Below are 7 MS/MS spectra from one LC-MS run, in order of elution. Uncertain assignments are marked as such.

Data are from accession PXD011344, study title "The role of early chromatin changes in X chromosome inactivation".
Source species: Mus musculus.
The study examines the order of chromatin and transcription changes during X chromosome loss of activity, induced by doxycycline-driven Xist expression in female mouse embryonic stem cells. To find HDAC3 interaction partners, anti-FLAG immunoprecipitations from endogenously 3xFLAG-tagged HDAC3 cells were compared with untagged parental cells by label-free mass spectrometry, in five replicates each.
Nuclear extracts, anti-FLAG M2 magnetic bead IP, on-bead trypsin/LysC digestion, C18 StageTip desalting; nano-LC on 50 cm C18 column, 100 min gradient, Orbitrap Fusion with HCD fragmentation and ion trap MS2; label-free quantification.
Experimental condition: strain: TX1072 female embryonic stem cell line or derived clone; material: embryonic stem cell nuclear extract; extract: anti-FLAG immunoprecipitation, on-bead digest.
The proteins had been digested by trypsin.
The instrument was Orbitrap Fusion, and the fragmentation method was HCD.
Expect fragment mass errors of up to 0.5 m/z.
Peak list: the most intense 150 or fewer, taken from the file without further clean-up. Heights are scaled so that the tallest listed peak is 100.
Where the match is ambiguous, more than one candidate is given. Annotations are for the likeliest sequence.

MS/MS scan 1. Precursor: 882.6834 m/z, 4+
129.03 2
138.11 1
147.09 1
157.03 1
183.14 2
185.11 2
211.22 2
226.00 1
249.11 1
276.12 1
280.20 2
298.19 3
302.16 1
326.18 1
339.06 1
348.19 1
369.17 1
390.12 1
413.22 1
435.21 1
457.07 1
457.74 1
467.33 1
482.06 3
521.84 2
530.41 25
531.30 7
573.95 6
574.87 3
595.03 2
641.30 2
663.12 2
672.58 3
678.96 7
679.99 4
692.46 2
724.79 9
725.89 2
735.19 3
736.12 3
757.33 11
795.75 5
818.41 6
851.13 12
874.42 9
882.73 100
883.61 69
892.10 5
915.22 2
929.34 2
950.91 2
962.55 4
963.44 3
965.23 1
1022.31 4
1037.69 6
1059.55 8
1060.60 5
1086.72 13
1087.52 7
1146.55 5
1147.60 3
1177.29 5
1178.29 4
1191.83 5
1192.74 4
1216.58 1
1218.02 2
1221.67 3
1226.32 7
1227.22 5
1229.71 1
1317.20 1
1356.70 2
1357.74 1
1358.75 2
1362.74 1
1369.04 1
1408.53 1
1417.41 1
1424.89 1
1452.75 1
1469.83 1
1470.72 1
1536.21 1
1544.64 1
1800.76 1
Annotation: 147.09 y1 | 276.12 y2 | 413.22 y3 | 369.17 y7(2+) | 962.55 y9 | 482.06 y9(2+) | 1059.55 y10 | 530.41 y10(2+) | 1146.55 y11 | 573.95 y11(2+) | 1356.70 y13 | 892.10 b16(2+) | 1022.31 b18(2+) | 757.33 b20(3+) | 1191.83 b21(2+) | 129.03 y1-H2O | 1037.69 b19-H3PO4(2+) | 1226.32 b22-H2O(2+) | 724.79 y20(3+) or b19(3+) | 1086.72 y20(2+) or b19(2+) | 963.44 y9 13C | 1060.60 y10 13C | 1147.60 y11 13C | 1357.74 y13 13C
Best match: GSRPGKS[+79.9663]PERSHIPSEPYEPISPPQGPAVHEK 0.50; else GS[+79.9663]RPGKSPERSHIPSEPYEPISPPQGPAVHEK 0.25; else GSRPGKSPERS[+79.9663]HIPSEPYEPISPPQGPAVHEK 0.05
Precursor neutral mass: 3526.704 Da

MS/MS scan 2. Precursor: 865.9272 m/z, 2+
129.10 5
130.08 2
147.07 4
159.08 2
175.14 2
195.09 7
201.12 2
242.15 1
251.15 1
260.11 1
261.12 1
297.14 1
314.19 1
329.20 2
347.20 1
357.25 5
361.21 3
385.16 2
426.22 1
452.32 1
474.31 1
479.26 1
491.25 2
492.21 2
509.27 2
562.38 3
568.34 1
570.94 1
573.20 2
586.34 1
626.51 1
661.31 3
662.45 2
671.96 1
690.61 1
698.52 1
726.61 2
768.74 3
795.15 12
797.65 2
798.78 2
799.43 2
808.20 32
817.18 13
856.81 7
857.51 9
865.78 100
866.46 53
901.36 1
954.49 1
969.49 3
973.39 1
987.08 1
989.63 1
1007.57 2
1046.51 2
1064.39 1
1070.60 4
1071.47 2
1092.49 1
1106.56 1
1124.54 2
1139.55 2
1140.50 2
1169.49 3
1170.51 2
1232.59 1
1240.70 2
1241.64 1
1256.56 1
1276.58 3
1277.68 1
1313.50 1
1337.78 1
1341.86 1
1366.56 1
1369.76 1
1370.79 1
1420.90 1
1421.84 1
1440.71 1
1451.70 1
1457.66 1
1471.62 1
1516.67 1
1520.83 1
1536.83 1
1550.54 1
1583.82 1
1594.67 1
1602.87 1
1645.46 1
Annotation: 147.07 y1 | 260.11 y2 | 357.25 y3 | 969.49 y9 | 1070.60 y10 | 1169.49 y11 | 1240.70 y12 | 768.74 y15(2+) | 797.65 y16(2+) | 195.09 b2 | 491.25 b5 | 562.38 b6 | 661.31 b7 | 1007.57 b11 | 1106.56 b12 | 1471.62 b15 | 129.10 y1-H2O | 242.15 y2-H2O | 426.22 y4-H3PO4 | 626.51 y6-H3PO4 | 1341.86 y14-H3PO4 | 474.31 b5-NH3 | 989.63 b11-H2O | 1276.58 b14-H3PO4 | 817.18 precursor-H3PO4(2+) | 856.81 precursor-H2O(2+) | 1170.51 y11 13C | 1241.64 y12 13C | 1277.68 b14-H3PO4 13C
Best match: HGPAQAVTGTSVTS[+79.9663]PIK 0.95
Mods: phosphorylation on S14
Precursor neutral mass: 1729.840 Da

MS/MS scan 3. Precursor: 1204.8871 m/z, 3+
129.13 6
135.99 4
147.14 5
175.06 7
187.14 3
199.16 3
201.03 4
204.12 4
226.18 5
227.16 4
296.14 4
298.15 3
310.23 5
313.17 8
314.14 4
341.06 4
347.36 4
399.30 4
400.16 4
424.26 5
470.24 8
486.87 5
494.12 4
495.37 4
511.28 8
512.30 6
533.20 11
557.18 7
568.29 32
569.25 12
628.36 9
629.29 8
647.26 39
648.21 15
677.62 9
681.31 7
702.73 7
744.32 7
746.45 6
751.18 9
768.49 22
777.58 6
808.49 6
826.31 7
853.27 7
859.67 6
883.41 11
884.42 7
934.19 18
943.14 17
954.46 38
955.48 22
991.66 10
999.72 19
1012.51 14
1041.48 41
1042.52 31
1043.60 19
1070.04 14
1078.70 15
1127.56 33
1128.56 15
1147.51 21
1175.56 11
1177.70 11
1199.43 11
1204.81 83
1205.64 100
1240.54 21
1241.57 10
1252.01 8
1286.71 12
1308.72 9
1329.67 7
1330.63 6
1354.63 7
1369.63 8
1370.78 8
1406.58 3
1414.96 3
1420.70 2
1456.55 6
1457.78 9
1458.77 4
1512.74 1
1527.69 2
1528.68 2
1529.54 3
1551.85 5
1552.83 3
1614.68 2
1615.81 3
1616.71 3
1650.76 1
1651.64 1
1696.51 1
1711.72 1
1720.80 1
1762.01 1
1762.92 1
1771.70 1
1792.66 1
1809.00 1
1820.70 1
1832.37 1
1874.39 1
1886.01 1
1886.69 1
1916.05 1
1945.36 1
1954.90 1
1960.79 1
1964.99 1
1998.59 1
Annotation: 147.14 y1 | 310.23 y2 | 424.26 y3 | 511.28 y4 | 568.29 y5 | 681.31 y6 | 768.49 y7 | 883.41 y8 | 1012.51 y9 | 1127.56 y10 | 1240.54 y11 | 1369.63 y12 | 1456.55 y13 | 1527.69 y14 | 1614.68 y15 | 1329.67 y25(2+) | 1762.92 y33(2+) | 1175.56 y33(3+) | 175.06 b2 | 533.20 b5 | 647.26 b6 | 744.32 b7 | 954.46 b9 | 1041.48 b10 | 677.62 b13(2+) | 777.58 b15(2+) | 943.14 b18(2+) | 999.72 b19(2+) | 1078.70 b21(2+) | 129.13 y1-H2O | 1650.76 b16-H2O | 934.19 b18-H2O(2+) | 1177.70 b23-H2O(2+) | 135.99 Y immonium | 569.25 y5 13C | 648.21 b6 13C | 884.42 y8 13C | 955.48 b9 13C | 1042.52 b10 13C | 1128.56 y10 13C | 1241.57 y11 13C | 1370.78 y12 13C | 1528.68 y14 13C | 1651.64 b16-H2O 13C
Best match: SSSDRNPPLSPQSSIDSELSASELDEDSIGSNYK isolated at M+1 0.75; else SSSDRNPPLSPQ[+0.9840]SSIDSELSASELDEDSIGSNYK 0.10
Precursor neutral mass: 3611.639 Da (M+1 peak)

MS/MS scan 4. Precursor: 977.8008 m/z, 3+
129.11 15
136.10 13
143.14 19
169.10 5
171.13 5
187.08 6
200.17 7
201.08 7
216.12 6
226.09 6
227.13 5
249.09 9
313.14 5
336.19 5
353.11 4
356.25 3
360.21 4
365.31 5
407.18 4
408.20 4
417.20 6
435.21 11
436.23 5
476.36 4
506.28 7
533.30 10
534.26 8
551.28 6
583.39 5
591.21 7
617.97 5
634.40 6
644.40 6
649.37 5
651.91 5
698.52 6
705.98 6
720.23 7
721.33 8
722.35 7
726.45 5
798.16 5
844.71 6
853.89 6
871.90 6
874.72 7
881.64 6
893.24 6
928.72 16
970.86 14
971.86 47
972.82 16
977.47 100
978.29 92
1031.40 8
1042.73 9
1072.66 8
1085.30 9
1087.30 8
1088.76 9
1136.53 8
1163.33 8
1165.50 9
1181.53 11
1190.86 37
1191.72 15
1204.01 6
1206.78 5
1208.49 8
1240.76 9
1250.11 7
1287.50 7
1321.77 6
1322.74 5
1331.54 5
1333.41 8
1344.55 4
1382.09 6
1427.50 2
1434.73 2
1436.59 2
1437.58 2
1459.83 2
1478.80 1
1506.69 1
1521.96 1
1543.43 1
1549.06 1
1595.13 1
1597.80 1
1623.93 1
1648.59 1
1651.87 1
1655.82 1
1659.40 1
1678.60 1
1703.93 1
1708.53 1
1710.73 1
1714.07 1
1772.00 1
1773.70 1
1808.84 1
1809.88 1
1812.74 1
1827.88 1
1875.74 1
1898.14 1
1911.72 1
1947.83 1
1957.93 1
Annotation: 365.31 y3 | 583.39 y5 | 698.52 y6 | 1163.33 y10 | 1321.77 y12 | 1436.59 y13 | 1190.86 y21(2+) | 1333.41 y24(2+) | 353.11 b3 | 551.28 b5 | 129.11 y1-H2O | 216.12 y2-H2O | 249.09 b2-NH3 | 336.19 b3-NH3 | 435.21 b4-NH3 | 533.30 b5-H2O | 1165.50 b21-H2O(2+) | 136.10 Y immonium | 1322.74 y12 13C | 1437.58 y13 13C
Best match: QHSVVPSQIFELEDGTSSYKDFAMSK isolated at M+1 0.85
Mods: none
Precursor neutral mass: 2930.381 Da (M+1 peak)

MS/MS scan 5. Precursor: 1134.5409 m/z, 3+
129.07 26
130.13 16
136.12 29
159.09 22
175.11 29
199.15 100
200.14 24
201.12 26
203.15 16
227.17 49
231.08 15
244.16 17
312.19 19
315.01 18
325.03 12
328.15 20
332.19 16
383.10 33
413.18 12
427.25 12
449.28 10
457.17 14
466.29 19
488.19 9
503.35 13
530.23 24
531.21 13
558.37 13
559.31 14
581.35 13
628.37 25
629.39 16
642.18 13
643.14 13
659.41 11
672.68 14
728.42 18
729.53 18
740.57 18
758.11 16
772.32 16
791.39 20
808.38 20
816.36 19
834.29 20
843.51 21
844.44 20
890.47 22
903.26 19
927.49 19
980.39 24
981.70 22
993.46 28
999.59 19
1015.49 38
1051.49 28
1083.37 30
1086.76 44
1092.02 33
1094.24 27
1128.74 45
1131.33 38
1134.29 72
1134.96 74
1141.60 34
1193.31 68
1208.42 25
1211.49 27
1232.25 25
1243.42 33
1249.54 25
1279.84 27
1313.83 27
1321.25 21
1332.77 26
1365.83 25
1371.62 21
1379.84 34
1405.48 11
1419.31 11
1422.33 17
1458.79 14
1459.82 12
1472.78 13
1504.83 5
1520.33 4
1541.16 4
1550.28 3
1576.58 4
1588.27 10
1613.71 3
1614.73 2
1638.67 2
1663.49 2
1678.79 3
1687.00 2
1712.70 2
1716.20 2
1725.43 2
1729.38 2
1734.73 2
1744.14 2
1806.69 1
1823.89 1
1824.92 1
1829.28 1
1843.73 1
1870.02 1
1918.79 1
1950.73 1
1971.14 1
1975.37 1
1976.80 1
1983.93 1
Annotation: 175.11 y1 | 466.29 y3 | 581.35 y4 | 843.51 y6 | 1015.49 y8 | 1243.42 y10 | 1371.62 y11 | 1458.79 y12 | 1193.31 y20(2+) | 1249.54 y21(2+) | 1313.83 y22(2+) | 1422.33 y24(2+) | 1472.78 y25(2+) | 227.17 b2 | 328.15 b3 | 457.17 b4 | 558.37 b5 | 903.26 b8 | 1843.73 b16 | 1279.84 b23(2+) | 1613.71 b28(2+) | 449.28 y3-NH3 | 927.49 y16-H2O(2+) | 199.15 a2 | 136.12 Y immonium | 159.09 W immonium | 1459.82 y12 13C
Best match: LITETNCQLWVVEEQGVSQIDGDFDDYKR isolated at M+1 0.98
Mods: none
Precursor neutral mass: 3400.601 Da (M+1 peak)

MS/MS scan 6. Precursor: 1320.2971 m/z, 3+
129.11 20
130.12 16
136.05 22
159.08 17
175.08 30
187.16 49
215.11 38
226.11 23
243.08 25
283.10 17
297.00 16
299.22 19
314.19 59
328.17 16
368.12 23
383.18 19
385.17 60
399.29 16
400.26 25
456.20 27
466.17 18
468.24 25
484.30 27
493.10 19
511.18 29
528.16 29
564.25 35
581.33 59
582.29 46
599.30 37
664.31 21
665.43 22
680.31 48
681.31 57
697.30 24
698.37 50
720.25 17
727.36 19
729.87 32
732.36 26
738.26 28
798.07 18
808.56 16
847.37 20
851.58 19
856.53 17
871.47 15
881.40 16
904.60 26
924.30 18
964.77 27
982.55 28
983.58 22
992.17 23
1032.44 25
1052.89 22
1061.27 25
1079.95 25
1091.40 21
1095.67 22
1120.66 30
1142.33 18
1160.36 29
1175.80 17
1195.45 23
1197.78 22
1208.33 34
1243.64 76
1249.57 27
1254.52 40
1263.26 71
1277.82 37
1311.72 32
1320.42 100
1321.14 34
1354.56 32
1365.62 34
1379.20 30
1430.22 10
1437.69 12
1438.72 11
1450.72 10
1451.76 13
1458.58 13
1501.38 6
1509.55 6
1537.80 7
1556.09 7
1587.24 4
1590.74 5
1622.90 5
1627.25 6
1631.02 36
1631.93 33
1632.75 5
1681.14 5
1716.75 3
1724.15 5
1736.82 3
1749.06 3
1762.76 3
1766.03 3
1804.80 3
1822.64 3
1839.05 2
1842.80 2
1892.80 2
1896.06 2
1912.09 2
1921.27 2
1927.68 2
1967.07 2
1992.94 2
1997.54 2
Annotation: 175.08 y1 | 732.36 y6 | 847.37 y7 | 904.60 y8 | 1032.44 y9 | 1458.58 y13 | 729.87 y13(2+) | 1091.40 y19(2+) | 1631.02 y29(2+) | 1120.66 y30(3+) | 215.11 b2 | 400.26 b4 | 528.16 b5 | 599.30 b6 | 698.37 b7 | 1992.94 b19 | 1556.09 b29(2+) | 1842.80 b34(2+) | 1892.80 b35(2+) | 383.18 b4-NH3 | 581.33 b6-H2O | 680.31 b7-H2O | 187.16 a2 | 681.31 y12(2+) or b7-NH3 | 136.05 Y immonium
Best match: TIANQAVPFSACTMLLDSEVYNMPLESQGDENKSVR isolated at M+1 0.90
Mods: none
Precursor neutral mass: 3957.869 Da (M+1 peak)

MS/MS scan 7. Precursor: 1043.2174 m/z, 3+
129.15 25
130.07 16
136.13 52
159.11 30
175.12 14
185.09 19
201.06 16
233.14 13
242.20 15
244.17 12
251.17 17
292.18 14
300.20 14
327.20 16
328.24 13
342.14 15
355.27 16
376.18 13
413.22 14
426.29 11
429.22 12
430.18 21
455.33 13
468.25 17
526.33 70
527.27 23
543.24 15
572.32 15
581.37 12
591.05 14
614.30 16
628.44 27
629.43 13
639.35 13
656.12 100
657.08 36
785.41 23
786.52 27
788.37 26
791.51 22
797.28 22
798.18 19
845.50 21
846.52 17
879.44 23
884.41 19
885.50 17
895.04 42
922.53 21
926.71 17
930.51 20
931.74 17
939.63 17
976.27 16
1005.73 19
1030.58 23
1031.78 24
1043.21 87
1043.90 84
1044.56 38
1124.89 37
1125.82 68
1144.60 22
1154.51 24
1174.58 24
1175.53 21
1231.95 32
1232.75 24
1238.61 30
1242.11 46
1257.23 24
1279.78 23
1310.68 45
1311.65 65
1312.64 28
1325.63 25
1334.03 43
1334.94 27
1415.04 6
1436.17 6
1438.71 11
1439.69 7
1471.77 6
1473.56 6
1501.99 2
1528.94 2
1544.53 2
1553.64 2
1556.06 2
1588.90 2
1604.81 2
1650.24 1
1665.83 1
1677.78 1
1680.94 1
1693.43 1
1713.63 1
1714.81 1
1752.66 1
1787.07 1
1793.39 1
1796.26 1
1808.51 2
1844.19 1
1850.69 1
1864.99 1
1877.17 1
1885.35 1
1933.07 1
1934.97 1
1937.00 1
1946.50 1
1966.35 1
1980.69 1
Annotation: 429.22 y4 | 526.33 y5 | 639.35 y6 | 930.51 y8 | 1310.68 y11 | 656.12 y11(2+) | 1438.71 y12 | 1005.73 y18(2+) | 1279.78 y23(2+) | 1471.77 y27(2+) | 185.09 b2 | 242.20 b3 | 355.27 b4 | 468.25 b5 | 845.50 b8 | 1030.58 b10 | 129.15 y1-H2O | 884.41 b9-H2O | 785.41 b16-H2O(2+) | 327.20 a4 | 136.13 Y immonium | 159.11 W immonium | 527.27 y5 13C | 1439.69 y12 13C
Best match: ALGILTYLGQSAAEAQTQPPWYQLPPGQK isolated at M+1 0.98
Mods: none
Precursor neutral mass: 3126.630 Da (M+1 peak)